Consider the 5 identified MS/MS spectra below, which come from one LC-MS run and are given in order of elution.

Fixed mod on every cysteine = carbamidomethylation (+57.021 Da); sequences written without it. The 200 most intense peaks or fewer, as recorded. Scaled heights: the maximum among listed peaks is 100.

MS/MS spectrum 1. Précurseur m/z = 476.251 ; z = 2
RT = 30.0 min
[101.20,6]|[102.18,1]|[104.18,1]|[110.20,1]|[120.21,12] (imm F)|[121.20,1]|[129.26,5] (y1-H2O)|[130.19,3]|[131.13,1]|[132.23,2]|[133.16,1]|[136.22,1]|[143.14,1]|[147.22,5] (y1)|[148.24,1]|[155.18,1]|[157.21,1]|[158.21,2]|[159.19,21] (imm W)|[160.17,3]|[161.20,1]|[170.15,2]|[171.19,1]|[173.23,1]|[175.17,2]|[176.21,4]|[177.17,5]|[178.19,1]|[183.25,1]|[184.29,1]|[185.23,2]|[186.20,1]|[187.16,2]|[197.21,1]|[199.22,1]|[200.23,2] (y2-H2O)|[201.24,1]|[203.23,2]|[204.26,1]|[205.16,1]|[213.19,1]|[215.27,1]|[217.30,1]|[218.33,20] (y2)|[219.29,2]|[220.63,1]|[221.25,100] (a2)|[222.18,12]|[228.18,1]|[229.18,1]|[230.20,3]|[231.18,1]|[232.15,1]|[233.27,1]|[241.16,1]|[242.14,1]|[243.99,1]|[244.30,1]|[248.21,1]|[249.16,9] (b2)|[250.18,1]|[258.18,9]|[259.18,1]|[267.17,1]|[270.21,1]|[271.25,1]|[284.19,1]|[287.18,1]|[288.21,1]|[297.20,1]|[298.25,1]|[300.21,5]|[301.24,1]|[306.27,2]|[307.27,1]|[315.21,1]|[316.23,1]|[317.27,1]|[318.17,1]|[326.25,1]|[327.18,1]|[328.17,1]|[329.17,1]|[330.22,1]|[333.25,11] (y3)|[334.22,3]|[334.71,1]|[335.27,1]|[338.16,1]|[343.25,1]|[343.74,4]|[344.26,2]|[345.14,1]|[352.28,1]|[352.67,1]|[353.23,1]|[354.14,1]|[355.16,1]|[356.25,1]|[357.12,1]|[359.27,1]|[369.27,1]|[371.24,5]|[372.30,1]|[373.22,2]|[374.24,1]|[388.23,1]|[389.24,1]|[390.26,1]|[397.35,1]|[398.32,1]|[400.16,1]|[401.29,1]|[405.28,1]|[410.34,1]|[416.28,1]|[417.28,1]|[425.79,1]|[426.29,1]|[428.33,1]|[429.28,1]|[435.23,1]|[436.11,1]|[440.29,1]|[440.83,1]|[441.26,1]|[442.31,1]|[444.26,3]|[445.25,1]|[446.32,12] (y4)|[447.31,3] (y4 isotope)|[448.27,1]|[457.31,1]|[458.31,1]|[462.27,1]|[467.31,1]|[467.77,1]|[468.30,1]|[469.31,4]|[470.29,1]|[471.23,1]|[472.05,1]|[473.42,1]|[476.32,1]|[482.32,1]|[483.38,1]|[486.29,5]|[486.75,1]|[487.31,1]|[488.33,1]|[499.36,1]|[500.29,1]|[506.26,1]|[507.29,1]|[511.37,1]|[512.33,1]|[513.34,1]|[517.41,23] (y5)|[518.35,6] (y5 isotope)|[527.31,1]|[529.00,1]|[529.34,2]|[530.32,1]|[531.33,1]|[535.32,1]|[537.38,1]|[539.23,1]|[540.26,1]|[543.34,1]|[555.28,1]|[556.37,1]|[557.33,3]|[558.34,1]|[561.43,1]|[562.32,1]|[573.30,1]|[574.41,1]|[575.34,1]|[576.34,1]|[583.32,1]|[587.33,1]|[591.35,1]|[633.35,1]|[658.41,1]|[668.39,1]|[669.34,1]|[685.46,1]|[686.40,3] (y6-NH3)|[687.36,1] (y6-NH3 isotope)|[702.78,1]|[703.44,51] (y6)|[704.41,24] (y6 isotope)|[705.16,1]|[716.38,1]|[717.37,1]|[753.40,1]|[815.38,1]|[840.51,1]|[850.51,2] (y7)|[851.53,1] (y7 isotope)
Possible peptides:
  TFWALDAK (prob. 99%)
Modified residues: none
Elemental formula: C46H66N10O12
Residues the ladder does not order: none

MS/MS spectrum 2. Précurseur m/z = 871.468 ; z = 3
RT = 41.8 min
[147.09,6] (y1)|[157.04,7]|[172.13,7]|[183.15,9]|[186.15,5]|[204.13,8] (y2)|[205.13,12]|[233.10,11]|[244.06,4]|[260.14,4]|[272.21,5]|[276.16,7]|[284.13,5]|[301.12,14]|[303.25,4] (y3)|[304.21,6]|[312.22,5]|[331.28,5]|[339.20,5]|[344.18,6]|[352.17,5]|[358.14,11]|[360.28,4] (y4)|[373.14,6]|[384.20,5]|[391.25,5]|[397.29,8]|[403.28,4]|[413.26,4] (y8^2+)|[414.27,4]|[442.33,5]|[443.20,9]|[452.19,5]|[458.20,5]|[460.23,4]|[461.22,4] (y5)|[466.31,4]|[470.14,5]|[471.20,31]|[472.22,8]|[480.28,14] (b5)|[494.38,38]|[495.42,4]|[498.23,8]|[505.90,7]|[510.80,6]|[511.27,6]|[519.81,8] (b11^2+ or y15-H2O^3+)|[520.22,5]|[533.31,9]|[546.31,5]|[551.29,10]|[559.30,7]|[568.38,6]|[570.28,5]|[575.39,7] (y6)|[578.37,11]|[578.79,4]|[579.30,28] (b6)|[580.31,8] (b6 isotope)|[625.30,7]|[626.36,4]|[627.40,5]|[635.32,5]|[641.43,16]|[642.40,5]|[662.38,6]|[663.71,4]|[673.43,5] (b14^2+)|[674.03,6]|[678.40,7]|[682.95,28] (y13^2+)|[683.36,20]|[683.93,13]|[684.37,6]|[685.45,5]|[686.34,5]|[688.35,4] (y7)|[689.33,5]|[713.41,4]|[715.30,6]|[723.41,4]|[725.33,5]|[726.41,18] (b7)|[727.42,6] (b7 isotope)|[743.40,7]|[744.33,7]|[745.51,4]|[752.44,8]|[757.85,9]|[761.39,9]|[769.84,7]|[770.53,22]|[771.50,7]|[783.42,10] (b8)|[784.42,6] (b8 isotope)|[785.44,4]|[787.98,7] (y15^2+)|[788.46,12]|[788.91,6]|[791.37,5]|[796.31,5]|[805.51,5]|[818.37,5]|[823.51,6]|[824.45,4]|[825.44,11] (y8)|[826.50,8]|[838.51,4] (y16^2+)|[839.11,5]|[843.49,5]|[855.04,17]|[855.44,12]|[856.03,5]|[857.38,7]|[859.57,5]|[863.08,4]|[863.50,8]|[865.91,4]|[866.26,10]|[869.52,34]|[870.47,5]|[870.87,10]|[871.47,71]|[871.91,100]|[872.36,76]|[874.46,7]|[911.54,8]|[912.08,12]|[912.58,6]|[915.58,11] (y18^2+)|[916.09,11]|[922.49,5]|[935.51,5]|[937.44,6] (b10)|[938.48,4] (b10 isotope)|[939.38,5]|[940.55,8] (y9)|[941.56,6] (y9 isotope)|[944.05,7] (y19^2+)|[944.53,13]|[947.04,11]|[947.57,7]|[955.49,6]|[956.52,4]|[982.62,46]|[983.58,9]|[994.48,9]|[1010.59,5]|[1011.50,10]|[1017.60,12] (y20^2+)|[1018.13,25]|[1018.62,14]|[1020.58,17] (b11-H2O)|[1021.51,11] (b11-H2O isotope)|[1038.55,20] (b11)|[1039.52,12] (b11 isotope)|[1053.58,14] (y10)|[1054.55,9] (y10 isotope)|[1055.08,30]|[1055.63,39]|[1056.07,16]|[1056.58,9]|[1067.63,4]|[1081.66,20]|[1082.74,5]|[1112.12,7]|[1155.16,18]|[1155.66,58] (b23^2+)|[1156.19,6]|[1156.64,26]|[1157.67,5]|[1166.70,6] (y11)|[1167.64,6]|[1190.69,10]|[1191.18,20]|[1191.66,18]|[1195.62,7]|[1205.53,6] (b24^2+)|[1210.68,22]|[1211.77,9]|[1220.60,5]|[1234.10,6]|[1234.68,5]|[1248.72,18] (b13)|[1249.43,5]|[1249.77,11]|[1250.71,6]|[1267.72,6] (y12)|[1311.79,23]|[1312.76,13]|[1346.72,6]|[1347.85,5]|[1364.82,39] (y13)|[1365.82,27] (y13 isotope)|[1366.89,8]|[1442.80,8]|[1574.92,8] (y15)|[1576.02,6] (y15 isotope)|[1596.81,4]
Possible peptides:
  AGVDHVFGPGTPLPTIIDHINTGVGK (prob. 90%)
Modified residues: none
Elemental formula: C118H186N32O35
Residues the ladder does not order: A1-H5, P9-G10, P12-L13

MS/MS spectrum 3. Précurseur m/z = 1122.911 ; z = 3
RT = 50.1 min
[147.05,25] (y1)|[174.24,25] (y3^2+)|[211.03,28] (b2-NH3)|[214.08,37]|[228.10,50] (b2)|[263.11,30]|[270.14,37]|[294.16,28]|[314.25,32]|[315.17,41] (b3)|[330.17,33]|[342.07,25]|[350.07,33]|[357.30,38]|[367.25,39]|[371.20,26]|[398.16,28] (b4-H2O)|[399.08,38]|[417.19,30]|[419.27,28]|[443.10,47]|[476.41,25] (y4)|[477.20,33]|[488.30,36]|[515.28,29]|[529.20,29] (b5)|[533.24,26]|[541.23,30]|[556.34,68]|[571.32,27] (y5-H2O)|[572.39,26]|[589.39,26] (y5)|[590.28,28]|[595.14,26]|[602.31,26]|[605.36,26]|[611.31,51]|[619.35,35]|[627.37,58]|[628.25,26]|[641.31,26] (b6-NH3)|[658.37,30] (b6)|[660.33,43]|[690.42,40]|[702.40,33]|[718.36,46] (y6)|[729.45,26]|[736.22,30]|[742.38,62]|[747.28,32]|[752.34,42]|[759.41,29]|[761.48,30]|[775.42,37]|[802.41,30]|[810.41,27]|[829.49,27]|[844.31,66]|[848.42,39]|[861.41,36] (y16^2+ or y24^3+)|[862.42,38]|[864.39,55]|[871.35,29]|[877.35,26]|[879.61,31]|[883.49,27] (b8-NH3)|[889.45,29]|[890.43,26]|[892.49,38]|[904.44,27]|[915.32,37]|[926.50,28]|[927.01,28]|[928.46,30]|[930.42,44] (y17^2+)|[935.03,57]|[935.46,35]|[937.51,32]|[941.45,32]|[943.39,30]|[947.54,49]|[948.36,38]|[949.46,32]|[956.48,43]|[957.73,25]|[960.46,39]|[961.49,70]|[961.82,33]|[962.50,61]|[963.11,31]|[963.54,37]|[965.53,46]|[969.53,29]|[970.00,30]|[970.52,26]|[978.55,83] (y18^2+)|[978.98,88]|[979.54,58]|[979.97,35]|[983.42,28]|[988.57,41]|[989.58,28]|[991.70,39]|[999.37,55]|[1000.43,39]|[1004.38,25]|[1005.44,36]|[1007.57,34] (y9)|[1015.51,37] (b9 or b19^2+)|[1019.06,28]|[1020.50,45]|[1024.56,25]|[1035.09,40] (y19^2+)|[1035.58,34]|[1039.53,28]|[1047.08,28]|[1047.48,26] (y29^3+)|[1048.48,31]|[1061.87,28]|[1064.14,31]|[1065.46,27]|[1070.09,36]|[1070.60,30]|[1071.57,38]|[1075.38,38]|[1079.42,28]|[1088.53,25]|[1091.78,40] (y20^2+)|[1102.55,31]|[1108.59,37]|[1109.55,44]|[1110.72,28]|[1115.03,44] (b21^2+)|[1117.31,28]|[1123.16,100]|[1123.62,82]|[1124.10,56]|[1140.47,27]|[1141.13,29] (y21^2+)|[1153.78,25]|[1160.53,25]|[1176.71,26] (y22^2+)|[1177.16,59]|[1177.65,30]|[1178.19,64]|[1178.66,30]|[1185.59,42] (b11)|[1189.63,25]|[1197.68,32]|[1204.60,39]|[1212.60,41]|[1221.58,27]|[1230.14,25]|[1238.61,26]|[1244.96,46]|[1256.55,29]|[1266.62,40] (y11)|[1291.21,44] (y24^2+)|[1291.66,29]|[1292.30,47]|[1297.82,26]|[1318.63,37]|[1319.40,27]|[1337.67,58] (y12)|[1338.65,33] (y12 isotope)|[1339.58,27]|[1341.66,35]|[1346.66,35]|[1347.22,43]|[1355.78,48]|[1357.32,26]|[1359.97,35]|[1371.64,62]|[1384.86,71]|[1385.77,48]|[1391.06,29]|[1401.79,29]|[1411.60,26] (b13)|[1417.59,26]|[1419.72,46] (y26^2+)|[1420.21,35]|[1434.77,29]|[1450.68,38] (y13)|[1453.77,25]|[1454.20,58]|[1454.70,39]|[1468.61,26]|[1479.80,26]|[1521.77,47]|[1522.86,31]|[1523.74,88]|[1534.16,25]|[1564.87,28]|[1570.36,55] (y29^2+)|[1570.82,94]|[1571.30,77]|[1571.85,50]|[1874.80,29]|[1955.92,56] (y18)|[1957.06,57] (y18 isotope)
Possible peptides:
  VQSTLEQNDAVLIPHGTLIAQMSSDEIESIK (prob. 99%)
Modified residues: none
Elemental formula: C144H240N38O52S
Residues the ladder does not order: V1-Q2, T4-L5, N8-D9, H15-L18, S23-D25, S29-I30

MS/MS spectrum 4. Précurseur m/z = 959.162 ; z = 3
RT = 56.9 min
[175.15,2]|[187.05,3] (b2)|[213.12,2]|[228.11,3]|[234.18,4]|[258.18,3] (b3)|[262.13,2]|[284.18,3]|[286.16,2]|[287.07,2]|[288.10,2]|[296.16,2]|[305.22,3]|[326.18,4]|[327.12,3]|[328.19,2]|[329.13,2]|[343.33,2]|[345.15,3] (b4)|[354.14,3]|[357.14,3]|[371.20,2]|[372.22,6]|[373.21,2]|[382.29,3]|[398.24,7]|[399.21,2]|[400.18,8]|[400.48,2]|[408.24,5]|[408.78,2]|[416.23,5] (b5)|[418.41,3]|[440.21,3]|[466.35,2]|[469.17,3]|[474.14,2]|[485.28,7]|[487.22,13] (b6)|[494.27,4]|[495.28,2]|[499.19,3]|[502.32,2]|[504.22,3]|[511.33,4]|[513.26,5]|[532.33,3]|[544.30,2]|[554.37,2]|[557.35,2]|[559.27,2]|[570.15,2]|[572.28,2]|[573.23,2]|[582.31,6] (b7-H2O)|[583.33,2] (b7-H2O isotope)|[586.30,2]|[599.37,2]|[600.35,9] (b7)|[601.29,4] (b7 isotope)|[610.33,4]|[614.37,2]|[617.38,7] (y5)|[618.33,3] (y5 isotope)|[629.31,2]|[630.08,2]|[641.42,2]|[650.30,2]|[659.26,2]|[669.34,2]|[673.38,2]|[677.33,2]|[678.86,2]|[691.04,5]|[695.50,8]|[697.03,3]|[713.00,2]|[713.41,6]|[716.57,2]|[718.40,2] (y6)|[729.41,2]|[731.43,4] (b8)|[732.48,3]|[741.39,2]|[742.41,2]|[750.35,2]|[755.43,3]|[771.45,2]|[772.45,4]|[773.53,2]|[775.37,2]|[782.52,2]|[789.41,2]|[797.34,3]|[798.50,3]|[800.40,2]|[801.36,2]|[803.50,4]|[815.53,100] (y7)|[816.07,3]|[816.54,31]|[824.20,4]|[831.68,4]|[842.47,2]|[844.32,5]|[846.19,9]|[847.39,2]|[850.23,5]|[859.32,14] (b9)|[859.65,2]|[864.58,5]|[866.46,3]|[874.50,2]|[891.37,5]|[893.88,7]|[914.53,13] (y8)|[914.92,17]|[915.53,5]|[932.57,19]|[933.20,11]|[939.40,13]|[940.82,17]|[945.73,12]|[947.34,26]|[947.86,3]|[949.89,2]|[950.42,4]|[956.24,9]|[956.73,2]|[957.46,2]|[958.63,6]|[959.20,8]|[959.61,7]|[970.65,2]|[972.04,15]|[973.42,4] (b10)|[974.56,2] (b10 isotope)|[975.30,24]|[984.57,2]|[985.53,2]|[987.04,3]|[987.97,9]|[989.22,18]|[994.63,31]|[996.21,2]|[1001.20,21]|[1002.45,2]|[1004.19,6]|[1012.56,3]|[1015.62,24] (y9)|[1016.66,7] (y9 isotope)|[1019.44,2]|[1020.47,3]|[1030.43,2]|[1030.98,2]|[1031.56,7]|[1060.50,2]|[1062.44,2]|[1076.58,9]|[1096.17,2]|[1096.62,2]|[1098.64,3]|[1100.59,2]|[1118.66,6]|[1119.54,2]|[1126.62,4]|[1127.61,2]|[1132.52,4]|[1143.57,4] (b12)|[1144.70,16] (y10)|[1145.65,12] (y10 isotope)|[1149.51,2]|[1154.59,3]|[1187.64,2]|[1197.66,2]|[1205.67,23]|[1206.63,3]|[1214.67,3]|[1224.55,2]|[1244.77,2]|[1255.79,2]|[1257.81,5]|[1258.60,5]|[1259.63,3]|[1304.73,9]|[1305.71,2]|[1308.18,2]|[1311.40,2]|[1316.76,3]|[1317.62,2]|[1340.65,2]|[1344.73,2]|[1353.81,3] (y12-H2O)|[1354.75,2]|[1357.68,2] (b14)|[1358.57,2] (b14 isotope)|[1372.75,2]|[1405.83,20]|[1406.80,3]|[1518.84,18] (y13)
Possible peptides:
  DAASAALMQNGIDVFNLETVPTPVVFR (prob. 99%)
Modified residues: none
Elemental formula: C128H203N33O40S
Residues the ladder does not order: D1-A2, G11-I12, D13-V14, F15-L17, P23-R27

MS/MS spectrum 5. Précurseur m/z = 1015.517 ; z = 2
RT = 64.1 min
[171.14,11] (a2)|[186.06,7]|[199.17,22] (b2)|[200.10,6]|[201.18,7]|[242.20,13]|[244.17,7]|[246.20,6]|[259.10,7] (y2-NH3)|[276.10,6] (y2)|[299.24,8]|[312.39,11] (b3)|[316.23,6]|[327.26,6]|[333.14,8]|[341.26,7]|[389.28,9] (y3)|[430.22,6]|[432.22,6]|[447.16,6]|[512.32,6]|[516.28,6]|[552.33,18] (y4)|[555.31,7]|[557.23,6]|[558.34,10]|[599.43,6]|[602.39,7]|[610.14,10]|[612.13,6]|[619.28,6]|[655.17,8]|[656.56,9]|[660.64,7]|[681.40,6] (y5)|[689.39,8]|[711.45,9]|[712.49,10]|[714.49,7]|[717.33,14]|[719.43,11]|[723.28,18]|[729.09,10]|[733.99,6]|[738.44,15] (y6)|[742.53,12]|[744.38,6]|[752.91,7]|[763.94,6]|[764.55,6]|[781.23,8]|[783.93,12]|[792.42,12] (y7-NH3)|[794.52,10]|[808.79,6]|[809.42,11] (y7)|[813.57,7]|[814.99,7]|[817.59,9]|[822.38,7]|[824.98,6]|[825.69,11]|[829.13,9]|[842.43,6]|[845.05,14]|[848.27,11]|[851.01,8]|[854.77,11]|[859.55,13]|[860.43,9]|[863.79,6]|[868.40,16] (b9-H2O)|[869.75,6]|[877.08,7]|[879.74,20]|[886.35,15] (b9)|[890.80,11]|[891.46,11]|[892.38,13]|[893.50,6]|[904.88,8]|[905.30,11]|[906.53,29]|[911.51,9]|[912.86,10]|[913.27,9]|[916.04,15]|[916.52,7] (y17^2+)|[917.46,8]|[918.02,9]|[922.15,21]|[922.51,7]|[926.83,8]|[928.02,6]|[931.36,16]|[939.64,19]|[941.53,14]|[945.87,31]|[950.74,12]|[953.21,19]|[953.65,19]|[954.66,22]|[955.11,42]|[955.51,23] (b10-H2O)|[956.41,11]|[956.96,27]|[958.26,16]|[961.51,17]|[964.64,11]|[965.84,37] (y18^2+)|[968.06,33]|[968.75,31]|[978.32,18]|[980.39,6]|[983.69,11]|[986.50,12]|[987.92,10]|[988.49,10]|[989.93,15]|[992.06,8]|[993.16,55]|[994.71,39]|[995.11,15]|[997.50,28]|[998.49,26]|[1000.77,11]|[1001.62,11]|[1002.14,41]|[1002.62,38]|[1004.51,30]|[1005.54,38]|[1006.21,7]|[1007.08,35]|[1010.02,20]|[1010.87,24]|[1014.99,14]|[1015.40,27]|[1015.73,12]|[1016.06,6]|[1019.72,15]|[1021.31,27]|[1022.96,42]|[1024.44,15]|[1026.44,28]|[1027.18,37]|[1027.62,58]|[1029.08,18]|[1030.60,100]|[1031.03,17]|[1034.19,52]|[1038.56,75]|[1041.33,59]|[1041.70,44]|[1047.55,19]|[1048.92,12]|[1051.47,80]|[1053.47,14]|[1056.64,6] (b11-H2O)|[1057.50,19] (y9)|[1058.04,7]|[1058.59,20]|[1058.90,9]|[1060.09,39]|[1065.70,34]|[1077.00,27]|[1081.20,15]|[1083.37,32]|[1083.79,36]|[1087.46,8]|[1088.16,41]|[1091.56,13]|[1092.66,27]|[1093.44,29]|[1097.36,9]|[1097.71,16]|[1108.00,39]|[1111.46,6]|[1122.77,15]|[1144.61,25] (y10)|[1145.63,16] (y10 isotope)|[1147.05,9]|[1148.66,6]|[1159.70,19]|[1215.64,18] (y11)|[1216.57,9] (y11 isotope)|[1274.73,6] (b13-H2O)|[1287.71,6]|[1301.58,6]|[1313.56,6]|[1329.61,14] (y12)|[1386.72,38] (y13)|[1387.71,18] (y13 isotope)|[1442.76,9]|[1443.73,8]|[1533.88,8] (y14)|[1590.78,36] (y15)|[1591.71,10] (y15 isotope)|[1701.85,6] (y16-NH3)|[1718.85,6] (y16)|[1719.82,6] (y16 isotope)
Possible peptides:
  VVLQGFGNASTFAGEYLEK (prob. 90%)
Modified residues: none
Elemental formula: C93H140N22O29
Residues the ladder does not order: T11-F12, E18-K19

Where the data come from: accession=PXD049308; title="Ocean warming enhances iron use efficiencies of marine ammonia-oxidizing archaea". Taxon: Nitrosopumilus maritimus SCM1. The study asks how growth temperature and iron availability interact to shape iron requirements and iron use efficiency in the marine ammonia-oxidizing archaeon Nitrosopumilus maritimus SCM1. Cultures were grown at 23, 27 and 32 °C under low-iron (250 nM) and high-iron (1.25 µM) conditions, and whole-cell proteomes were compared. The sample: strain: SCM1; material: whole cells; medium: trace metal clean medium with 1 mM ammonia. Protease used: trypsin. Recorded on Orbitrap Fusion. MS2 resolution: low (0.5 m/z tolerance).